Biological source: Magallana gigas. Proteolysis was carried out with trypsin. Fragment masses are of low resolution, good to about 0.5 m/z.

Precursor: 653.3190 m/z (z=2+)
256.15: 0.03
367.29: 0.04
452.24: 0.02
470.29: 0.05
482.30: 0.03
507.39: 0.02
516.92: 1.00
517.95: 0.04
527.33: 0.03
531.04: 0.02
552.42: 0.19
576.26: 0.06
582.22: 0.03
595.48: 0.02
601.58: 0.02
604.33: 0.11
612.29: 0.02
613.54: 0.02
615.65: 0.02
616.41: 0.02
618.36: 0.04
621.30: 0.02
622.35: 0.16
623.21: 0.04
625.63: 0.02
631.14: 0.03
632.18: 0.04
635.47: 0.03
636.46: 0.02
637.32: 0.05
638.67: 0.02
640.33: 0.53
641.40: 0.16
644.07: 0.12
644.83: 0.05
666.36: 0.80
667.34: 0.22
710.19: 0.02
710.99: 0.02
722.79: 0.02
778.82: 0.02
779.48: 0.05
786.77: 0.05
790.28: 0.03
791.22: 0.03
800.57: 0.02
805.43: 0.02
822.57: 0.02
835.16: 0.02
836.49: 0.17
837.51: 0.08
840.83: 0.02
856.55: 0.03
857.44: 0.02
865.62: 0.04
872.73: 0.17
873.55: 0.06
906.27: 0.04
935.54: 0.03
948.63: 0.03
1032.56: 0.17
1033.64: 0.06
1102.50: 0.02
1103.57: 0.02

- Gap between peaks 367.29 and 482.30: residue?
  The spacing comes out at 115.01. That corresponds to aspartate (D), residue mass 115.03.

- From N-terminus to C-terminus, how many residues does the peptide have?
  It contains 13 residues.

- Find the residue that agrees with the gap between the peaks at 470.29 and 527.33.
  Measured gap 57.04 versus residue mass 57.02: a match to glycine (G).

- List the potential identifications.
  {"DSAPVGIPSDYGK": "99%"}

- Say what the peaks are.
  m/z 256.15: b3-H2O
m/z 367.29: y3
m/z 452.24: b5-H2O
m/z 470.29: b5
m/z 482.30: y4
m/z 516.92: y10(2+)
m/z 527.33: b6
m/z 552.42: y11(2+)
m/z 622.35: b7-H2O
m/z 623.21: b7-H2O M+1
m/z 640.33: b7
m/z 641.40: b7 M+1
m/z 644.07: p-H2O(2+)
m/z 666.36: y6
m/z 667.34: y6 M+1
m/z 779.48: y7
m/z 836.49: y8
m/z 837.51: y8 M+1
m/z 935.54: y9
m/z 1032.56: y10
m/z 1033.64: y10 M+1
m/z 1102.50: b11
m/z 1103.57: y11

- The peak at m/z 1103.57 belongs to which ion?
  The m/z 1103.57 peak is y11, meaning the last 11 residues (APVGIPSDYGK), charge 1+.

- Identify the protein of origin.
  Malectin domain-containing protein (A0A8W8KCS5), residues 65 to 77.

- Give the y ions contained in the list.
  y3, y4, y6, y7, y8, y9, y10 and y11.